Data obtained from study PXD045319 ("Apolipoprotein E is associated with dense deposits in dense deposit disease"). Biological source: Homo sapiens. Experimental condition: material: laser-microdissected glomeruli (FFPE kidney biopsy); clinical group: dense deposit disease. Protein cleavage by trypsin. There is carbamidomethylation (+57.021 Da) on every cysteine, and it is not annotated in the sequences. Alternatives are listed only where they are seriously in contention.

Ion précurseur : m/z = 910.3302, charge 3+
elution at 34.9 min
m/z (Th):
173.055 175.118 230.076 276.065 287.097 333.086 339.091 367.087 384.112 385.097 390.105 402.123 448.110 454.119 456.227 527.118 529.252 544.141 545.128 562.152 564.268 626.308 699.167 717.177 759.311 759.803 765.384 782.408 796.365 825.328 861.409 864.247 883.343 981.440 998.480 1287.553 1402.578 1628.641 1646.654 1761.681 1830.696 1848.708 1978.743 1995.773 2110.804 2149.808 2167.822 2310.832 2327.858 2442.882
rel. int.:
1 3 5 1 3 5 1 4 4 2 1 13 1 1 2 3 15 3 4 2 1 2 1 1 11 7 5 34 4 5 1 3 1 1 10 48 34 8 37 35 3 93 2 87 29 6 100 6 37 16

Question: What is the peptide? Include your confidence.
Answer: GDNDCGDFSDEDDCESEPRPPCR, probability 0.99

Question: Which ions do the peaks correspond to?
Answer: 175.118 y1, 529.252 y4, 782.408 y6, 456.227 y7^2, 998.480 y8, 564.268 y9^2, 1287.553 y10, 1402.578 y11, 759.311 y12^2, 1646.654 y13, 1761.681 y14, 1848.708 y15, 1995.773 y16, 2110.804 y17, 2167.822 y18, 2327.858 y19, 2442.882 y20, 173.055 b2, 287.097 b3, 402.123 b4, 562.152 b5, 765.384 y6-NH3, 1628.641 y13-H2O, 1830.696 y15-H2O, 1978.743 y16-NH3, 2149.808 y18-H2O, 2310.832 y19-NH3, 384.112 b4-H2O, 385.097 b4-NH3, 544.141 b5-H2O, 545.128 b5-NH3, 717.177 b7-NH3, 864.247 b8-NH3, 230.076 int DN, 276.065 int DC, 333.086 int DCG, 390.105 int NDC, 448.110 int DCGD

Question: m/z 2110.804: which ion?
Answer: At m/z 2110.804 the ion is y17, which denotes the last 17 residues (DFSDEDDCESEPRPPCR), charge 1+.

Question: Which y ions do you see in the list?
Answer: y1, y4, y6, y7, y8, y9, y10, y11, y12, y13, y14, y15, y16, y17, y18, y19 and y20.

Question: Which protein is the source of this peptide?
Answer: Complement component C9 (C9, P02748), residues 121 to 143.

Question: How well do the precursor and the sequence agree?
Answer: From the calculated m/z, 910.3309, an error of -0.7 ppm follows.